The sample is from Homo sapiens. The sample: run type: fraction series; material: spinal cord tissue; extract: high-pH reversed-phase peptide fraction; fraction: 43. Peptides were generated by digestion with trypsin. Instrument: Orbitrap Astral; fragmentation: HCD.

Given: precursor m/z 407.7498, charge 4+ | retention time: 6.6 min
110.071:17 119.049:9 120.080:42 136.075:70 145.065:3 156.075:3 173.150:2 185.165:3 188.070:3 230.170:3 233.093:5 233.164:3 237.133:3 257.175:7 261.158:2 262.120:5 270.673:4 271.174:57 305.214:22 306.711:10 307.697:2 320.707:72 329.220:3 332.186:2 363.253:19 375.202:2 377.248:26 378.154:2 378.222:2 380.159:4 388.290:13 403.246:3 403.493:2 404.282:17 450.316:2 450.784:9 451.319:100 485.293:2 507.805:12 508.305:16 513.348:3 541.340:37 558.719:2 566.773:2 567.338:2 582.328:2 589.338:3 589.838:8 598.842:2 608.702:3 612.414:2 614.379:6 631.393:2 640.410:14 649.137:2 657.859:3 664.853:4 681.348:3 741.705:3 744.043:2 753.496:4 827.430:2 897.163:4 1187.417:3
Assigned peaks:
ion	m/z
y1 +K[+304.2071]	451.319
y2 +Y	614.379
y2^2	307.697
b1 +[+304.2071]-V	404.282
b2 +H	541.340
b2^2	271.174
b3 +V	640.410
b3^2	320.707
b4 +I	753.496
b4^2	377.248
b5^2 +F	450.784
b6^2 +N	507.805
b7^2 +Y	589.338
a2	513.348
a3	612.414
precursor-H2O^4	403.246
precursor-NH3^4	403.493
int IF-CO	233.164
int HV	237.133
int IF	261.158
int FN	262.120
int IFN	375.202
imm H	110.071
imm F	120.080
imm Y	136.075
cleaved tag	305.214
Putative peptide: [+304.2071]-VHVIFNYK[+304.2071] (0.99)
Modified residues: a TMTpro tag on the N-terminus and a TMTpro tag on K8
Precursor mass error: -2.6 ppm
Explained intensity: 76%
From protein: Calreticulin (CALR, P27797)